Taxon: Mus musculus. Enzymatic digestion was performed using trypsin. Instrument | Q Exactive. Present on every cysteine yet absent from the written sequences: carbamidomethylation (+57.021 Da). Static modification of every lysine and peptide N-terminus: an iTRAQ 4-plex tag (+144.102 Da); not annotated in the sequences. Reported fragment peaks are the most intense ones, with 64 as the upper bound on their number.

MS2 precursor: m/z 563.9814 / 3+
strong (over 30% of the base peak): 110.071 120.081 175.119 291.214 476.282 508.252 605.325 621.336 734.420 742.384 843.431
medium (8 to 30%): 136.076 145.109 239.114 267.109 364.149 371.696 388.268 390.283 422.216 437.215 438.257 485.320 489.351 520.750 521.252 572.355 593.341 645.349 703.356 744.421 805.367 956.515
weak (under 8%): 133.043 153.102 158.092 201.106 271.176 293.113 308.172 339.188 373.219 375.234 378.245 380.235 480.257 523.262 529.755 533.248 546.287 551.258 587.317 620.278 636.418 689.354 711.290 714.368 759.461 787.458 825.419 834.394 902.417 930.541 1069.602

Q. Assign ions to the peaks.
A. 621.34 = b4, 508.25 = b3, 605.33 = y5, 734.42 = b5, 742.38 = y6, 110.07 = imm H, 843.43 = y7, 476.28 = y4, 175.12 = y1, 371.70 = y6^2+, 956.52 = y8, 136.08 = imm Y, 437.22 = b2, 239.11 = TH internal, 145.11 = tag ion, 593.34 = a4, 422.22 = y7^2+, 267.11 = HE internal, 308.17 = b1, 587.32 = y5-18, 930.54 = b7-18, 1069.60 = y9, 271.18 = y2-17, 825.42 = y7-18, 375.23 = y3, 480.26 = a3, 158.09 = y1-17

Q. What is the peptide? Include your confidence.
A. {"YEALLLTHETSIR": "99%"}

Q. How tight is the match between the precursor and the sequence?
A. The calculated value is m/z 563.9812, and the resulting error is +0.3 ppm.

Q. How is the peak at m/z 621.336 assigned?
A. Peak at m/z 621.336, assigned b4: the first 4 residues (YEAL), charge 1+.

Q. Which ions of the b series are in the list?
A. b1, b2, b3, b4 and b5.